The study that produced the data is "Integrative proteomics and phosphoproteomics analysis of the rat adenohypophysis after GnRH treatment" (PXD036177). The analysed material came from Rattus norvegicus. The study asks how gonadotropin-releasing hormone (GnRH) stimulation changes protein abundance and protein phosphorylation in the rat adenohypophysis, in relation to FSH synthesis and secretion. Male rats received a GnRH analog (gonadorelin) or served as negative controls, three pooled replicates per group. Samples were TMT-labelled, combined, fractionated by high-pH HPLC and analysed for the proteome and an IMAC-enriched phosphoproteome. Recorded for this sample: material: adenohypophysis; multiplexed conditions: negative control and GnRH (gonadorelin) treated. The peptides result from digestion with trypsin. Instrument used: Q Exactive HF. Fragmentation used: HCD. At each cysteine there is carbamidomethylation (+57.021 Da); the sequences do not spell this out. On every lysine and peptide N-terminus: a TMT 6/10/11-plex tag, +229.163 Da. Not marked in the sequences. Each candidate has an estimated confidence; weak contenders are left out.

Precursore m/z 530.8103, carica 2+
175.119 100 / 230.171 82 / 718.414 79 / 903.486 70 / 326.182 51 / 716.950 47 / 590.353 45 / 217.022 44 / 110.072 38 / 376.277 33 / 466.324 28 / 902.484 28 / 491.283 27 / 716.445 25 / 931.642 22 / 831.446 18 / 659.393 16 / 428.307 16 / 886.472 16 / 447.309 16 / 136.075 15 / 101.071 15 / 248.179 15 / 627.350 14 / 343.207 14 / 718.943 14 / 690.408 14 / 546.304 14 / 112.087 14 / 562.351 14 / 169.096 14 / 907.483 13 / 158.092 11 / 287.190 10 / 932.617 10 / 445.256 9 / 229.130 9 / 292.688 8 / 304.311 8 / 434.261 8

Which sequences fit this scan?
GFGVQPAR
Confidence: 0.99

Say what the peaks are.
101.071 -> imm(Q), 112.087 -> imm(R-17), 158.092 -> y1-17, 175.119 -> y1, 229.130 -> y2-17, 230.171 -> tag ion, 287.190 -> b1, 326.182 -> y3-17, 343.207 -> y3, 434.261 -> b2, 491.283 -> b3, 590.353 -> b4, 627.350 -> y6, 718.414 -> b5

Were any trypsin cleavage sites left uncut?
No missed sites.